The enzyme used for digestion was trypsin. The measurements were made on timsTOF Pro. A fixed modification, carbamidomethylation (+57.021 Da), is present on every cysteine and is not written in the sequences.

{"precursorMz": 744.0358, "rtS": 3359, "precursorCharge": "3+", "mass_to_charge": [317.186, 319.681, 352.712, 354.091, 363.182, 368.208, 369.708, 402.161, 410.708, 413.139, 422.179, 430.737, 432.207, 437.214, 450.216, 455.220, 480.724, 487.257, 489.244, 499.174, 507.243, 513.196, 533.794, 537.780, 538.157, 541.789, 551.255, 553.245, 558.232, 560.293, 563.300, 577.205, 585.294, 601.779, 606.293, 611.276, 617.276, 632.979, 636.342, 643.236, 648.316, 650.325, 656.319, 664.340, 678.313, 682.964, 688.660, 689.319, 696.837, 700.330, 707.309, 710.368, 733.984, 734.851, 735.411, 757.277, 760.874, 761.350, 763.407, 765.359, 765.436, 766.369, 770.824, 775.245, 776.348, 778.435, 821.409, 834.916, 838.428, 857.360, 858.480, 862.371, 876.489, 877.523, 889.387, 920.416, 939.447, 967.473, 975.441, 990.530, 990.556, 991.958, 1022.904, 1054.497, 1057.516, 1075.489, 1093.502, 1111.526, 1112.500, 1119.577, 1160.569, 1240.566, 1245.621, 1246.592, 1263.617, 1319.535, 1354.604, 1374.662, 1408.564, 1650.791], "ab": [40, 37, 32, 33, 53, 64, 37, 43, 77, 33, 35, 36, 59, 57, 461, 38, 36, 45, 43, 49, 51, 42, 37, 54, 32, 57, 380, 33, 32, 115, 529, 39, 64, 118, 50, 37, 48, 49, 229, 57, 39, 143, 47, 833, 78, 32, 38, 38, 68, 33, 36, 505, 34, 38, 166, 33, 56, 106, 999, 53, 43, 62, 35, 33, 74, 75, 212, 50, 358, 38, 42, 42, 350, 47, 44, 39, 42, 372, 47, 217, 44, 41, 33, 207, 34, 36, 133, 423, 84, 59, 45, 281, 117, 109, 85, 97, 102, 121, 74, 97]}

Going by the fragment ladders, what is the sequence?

The precursor sits at m/z 744.0358 with charge 3+, so the neutral mass is 2229.086 Da.

y series read C-terminus first; origin at water plus a proton (19.018):
y? 363.182: +344.164 = an unread stretch
y? 450.216: +87.034 = S
y? 563.300: +113.084 = L/I
y? 710.368: +147.068 = F
y? 838.428: +128.060 = Q
y? 967.473: +129.045 = E
y? 1054.497: +87.024 = S
y? 1111.526: +57.029 = G
y? 1240.566: +129.040 = E
y? 1354.604: +114.038 = N
Subtracting the last y ion from MH+: 875.49 = an unread stretch

b series (read from the N-terminus; start 1.007, a proton):
b? 437.214: +436.207 = an unread stretch
b? 551.255: +114.041 = N
b? 664.340: +113.085 = L/I
b? 763.407: +99.067 = V
b? 876.489: +113.082 = L/I
b? 990.530: +114.041 = N
b? 1119.577: +129.047 = E
b? 1263.617: +144.040 = tentatively G + S, order unknown

Result: {436.207}NLVLNEGSEQFLS{344.164}, incomplete where a mass is shown. L stands for leucine or isoleucine, which have the same mass.

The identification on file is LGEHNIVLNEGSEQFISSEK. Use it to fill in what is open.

LGEH weighs 436.207, for the gap of 436.207.
SEK weighs 344.170, for the gap of 344.164.
Its calculated mass is 2229.091 Da, and the precursor gives 2229.086.

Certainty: 99%
Fragment matches:
763.407 → b7
664.340 → b6
563.300 → y5
710.368 → y6
450.216 → y4
1111.526 → y10
551.255 → b5
967.473 → y8
838.428 → y7
876.489 → b8
1240.566 → y11
636.342 → a6
990.530 → b9
821.409 → y7-NH3
1054.497 → y9
735.411 → a7
1093.502 → y10-H2O
1374.662 → b13-H2O
1245.621 → b12-H2O
560.293 → b10^2
1246.592 → b12-NH3
1354.604 → y12
1650.791 → b15-NH3
1263.617 → b12
410.708 → y7-H2O^2
696.837 → b13^2
432.207 → y4-H2O
1119.577 → b10
437.214 → b4
760.874 → b14^2
363.182 → y3
487.257 → b9-NH3^2
402.161 → int GSEQ
858.480 → b8-H2O